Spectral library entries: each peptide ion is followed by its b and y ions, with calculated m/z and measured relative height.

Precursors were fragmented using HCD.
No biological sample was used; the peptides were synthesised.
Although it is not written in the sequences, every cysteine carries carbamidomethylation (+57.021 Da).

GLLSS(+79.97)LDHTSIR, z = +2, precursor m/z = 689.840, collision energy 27
171.113:470 b(2)
175.119:450 y(1)
284.197:590 b(3)
288.203:90 y(2)
371.229:110 b(4)
375.235:290 y(3)
476.283:440 y(4)
504.729:120 y(8) 2+
548.245:500 y(9) 2+
604.787:1000 y(10) 2+
613.342:670 y(5)
661.329:490 y(11) 2+
728.369:710 y(6)
841.453:460 y(7)
903.397:110 b(8)
1008.451:290 y(8)
1095.483:260 y(9)

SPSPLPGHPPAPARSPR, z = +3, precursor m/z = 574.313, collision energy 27
185.092:240 b(2)
272.124:130 b(3)
369.177:20 b(4)
474.772:180 y(9) 2+
482.261:90 b(5)
543.302:30 y(10) 2+
568.298:290 b(12) 2+
571.812:40 y(11) 2+
620.339:1000 y(12) 2+
676.881:100 y(13) 2+
725.407:840 y(14) 2+
768.923:500 y(15) 2+
773.394:30 b(8)
773.910:10 b(16) 2+
817.450:20 y(16) 2+

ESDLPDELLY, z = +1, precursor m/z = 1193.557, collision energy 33
182.081:30 y(1)
217.082:50 b(2)
295.165:110 y(2)
332.109:1000 b(3)
408.249:10 y(3)
445.193:340 b(4)
537.292:10 y(4)
542.246:100 b(5)
652.319:30 y(5)
657.273:160 b(6)
749.372:300 y(6)
786.315:730 b(7)
862.456:20 y(7)
899.399:390 b(8)
1012.483:40 b(9)

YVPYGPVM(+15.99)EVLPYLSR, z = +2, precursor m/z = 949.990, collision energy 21
263.139:10 b(2)
580.277:20 b(5)
635.351:30 y(5)
660.355:10 y(11) 2+
688.866:30 y(12) 2+
818.924:1000 y(14) 2+
1264.628:20 b(11)
1319.703:20 y(11)
1376.724:20 y(12)
1636.840:30 y(14)

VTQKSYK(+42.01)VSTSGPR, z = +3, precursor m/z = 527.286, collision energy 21
201.123:280 b(2)
259.140:30 y(5) 2+
272.172:20 y(2)
302.656:110 y(6) 2+
329.193:150 y(3)
352.190:60 y(7) 2+
416.225:310 y(4)
437.243:70 y(8) 2+
439.243:770 b(7) 2+
457.277:20 b(4)
488.777:500 b(8) 2+
517.273:360 y(5)
518.775:20 y(9) 2+
532.293:210 b(9) 2+
544.309:10 b(5)
562.291:10 y(10) 2+
582.817:30 b(10) 2+
604.305:1000 y(6)
626.338:150 y(11) 2+
690.367:880 y(12) 2+
703.373:420 y(7)
707.372:40 b(6)
740.891:610 y(13) 2+
873.479:20 y(8)
877.478:260 b(7)
976.546:130 b(8)
1123.574:20 y(10)